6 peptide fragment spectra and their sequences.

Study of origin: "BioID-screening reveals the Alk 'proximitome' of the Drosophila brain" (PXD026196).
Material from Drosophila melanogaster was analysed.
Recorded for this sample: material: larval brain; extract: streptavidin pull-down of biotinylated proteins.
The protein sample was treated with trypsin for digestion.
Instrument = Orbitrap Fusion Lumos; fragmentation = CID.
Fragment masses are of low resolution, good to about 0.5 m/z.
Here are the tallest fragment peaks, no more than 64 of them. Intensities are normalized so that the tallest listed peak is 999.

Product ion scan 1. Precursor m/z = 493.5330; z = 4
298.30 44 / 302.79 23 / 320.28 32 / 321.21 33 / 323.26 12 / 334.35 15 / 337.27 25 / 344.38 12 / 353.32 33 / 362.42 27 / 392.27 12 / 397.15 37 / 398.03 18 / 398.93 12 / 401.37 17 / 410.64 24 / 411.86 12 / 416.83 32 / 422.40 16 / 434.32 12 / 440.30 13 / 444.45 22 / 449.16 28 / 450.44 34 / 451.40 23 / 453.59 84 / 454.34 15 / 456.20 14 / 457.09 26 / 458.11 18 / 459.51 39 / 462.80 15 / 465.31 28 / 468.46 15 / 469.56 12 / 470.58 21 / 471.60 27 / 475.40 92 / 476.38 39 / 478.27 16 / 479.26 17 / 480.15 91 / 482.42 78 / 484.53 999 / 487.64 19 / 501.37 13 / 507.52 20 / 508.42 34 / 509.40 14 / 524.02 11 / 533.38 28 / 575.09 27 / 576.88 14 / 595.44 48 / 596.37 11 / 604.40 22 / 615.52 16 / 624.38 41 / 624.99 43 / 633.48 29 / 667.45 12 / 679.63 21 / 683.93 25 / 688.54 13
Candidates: {"(+304.21)-EVATNSELVQSGK(+304.21) with an M+1 precursor": "probable, 90%"}
Monoisotopic mass: 1969.0977 Da; Matched intensity: 9%; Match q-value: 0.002
Fragment matches: b6^2 = 453.59, y2 = 508.42, y2 13C = 509.40, b2 = 533.38, y3 = 595.44, y3 13C = 596.37, b3 = 604.40

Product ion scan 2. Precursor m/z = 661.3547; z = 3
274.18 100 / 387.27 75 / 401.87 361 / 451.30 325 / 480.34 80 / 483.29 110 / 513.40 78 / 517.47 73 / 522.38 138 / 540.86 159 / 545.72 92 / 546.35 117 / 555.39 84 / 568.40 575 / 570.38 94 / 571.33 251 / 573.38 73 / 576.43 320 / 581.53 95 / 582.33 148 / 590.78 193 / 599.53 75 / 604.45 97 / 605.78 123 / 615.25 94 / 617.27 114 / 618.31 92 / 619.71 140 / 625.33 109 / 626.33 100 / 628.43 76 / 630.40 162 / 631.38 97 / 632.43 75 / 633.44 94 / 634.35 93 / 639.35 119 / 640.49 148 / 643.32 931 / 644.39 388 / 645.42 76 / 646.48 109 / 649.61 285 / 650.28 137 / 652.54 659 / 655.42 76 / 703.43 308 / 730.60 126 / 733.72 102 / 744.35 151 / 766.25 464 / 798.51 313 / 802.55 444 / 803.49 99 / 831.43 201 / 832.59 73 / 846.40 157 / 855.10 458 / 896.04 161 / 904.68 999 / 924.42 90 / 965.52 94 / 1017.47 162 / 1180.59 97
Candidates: {"(+304.21)-IADVVYN(+0.98)ASNNELVR": "confident, 99%"}
Monoisotopic mass: 1981.0441 Da; Matched intensity: 42%; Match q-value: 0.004
Fragment matches: y2 = 274.18, y3 = 387.27, b5^2 = 401.87, b7^2 = 540.86, b8^2 or a3 = 576.43, y10^2 = 590.78, b3 = 604.45, b9^2 = 619.71, y5 = 630.40, y11^2 = 640.49, precursor-H2O^3 = 655.42, b4 = 703.43, y6 = 744.35, b12^2 = 798.51, b5 = 802.55, b5 13C = 803.49, y7 = 831.43, y7 13C = 832.59, b13^2 = 855.10, b14^2 = 904.68, b6 = 965.52, y9 = 1017.47, y10 = 1180.59

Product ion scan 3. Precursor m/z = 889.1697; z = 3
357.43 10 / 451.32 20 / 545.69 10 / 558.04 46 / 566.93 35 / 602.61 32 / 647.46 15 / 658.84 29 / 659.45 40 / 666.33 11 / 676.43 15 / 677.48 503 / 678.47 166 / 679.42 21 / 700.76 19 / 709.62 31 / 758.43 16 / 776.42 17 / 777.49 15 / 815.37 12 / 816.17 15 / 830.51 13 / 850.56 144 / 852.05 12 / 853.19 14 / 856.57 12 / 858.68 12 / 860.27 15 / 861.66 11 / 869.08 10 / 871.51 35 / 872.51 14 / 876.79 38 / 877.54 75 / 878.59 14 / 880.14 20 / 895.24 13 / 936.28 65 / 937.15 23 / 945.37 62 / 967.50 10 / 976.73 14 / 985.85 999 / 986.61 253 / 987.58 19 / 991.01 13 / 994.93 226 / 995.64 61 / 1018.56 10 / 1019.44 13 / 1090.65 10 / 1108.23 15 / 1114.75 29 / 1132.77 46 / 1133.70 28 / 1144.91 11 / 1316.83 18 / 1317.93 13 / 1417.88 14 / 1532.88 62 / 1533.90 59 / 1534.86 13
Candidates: {"(+304.21)-TLQSQLDLLTDPSATVPEK(+304.21) with an M+1 precursor": "confident, 99%"}
Monoisotopic mass: 2663.4879 Da; Matched intensity: 68%; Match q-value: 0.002
Fragment matches: y8^2 = 566.93, b8^2 = 602.61, b9^2 = 658.84, y3 = 677.48, y3 13C = 678.47, b10^2 = 709.62, y5 = 877.54, y5 13C = 878.59, b15-H2O^2 = 936.28, b15^2 = 945.37, b16-H2O^2 = 985.85, b16^2 = 994.93, y8-H2O = 1114.75, y8 = 1132.77, y8 13C = 1133.70, b11 = 1532.88, b11 13C = 1533.90

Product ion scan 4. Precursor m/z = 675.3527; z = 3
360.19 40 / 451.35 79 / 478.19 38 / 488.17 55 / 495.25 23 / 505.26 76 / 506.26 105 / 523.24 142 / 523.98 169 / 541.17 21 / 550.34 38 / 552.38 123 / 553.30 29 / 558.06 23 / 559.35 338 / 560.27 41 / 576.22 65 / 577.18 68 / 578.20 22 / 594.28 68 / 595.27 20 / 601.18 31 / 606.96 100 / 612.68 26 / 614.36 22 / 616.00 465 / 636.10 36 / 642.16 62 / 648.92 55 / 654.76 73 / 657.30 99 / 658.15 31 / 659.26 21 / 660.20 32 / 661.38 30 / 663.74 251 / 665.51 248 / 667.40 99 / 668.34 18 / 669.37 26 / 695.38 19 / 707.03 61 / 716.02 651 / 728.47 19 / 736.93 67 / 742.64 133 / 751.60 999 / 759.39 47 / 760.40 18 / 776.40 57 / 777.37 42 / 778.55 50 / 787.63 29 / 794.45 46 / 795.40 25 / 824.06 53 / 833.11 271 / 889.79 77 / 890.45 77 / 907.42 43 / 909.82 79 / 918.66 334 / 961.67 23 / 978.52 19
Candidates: {"TSGNYATVIAHNQDTK(+304.21)": "confident, 99%"}
Monoisotopic mass: 2023.0295 Da; Matched intensity: 72%; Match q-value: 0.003
Fragment matches: b4 = 360.19, y1 = 451.35, b5-H2O = 505.26, b5-NH3 = 506.26, b5 = 523.24, y6^2 = 523.98, y2 = 552.38, y2 13C = 553.30, y7^2 = 559.35, b6-H2O = 576.22, b6 = 594.28, b6 13C = 595.27, y8^2 = 616.00, y9^2 = 665.51, y3 = 667.40, y3 13C = 668.34, b7 = 695.38, y10^2 = 716.02, b14^2 = 736.93, y11-H2O^2 = 742.64, y11^2 = 751.60, b8-H2O = 776.40, b8 = 794.45, y12^2 = 833.11, b9 = 907.42, y14^2 = 918.66, b10 = 978.52

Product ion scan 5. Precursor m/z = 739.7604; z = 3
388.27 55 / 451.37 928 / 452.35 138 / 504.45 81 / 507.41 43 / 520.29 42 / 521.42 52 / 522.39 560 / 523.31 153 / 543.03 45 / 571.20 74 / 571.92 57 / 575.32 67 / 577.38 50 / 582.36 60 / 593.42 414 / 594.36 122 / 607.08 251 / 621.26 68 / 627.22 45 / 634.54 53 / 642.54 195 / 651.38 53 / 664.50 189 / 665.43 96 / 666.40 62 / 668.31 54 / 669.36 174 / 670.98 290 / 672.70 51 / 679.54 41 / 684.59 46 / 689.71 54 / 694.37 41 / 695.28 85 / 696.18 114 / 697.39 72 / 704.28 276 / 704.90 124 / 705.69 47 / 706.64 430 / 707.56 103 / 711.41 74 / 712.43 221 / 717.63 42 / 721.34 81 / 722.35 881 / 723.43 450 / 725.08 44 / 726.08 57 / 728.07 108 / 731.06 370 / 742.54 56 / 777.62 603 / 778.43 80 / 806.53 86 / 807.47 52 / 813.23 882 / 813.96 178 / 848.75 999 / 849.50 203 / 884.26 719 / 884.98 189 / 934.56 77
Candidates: {"(+304.21)-GAPGAAAAAAAGAAGAAAAAAK(+304.21)": "probable, 90%"}
Monoisotopic mass: 2216.2523 Da; Matched intensity: 59%; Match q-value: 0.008
Fragment matches: y1 = 451.37, y1 13C = 452.35, y2-H2O = 504.45, y2 = 522.39, y2 13C = 523.31, y3 = 593.42, y3 13C = 594.36, b13^2 = 607.08, b14^2 = 642.54, y4 = 664.50, y4 13C = 665.43, b15^2 = 670.98, b16^2 = 706.64, b6-H2O = 711.41, b18^2 = 777.62, y6 = 806.53, y6 13C = 807.47, b19^2 = 813.23, b20^2 = 848.75, b21^2 = 884.26, y8 = 934.56

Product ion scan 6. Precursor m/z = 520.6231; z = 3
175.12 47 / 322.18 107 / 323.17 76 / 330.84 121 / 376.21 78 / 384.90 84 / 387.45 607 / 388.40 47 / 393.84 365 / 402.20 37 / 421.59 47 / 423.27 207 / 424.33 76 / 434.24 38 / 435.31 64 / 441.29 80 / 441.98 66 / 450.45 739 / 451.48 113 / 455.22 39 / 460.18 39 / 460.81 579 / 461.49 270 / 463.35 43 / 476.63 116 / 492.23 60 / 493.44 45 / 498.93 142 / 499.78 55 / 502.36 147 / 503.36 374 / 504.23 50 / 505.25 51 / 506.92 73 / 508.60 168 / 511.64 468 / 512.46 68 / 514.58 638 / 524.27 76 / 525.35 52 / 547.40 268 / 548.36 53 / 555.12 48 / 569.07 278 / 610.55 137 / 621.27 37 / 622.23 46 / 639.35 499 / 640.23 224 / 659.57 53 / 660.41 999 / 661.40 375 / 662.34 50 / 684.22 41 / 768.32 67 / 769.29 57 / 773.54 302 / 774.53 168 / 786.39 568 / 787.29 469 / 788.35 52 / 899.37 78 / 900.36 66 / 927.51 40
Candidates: {"(+304.21)-ELLLM(+15.99)DTTFR with an M+1 precursor": "confident, 99%"}
Monoisotopic mass: 1557.8397 Da; Matched intensity: 68%; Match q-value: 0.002
Fragment matches: y1 = 175.12, y2 = 322.18, b3^2 = 330.84, y6-H2O^2 = 384.90, b4^2 = 387.45, y6^2 = 393.84, y3 = 423.27, y3 13C = 424.33, b1 = 434.24, y7-H2O^2 = 441.29, y7^2 = 450.45, b5^2 = 460.81, y8^2 = 506.92, precursor-H2O^3 = 514.58, y4 = 524.27, b2 = 547.40, b2 13C = 548.36, b7^2 = 569.07, b8-H2O^2 = 610.55, y5 = 639.35, y5 13C = 640.23, b3 = 660.41, b3 13C = 661.40, y6-H2O = 768.32, b4 = 773.54, b4 13C = 774.53, y6 = 786.39, y7 = 899.37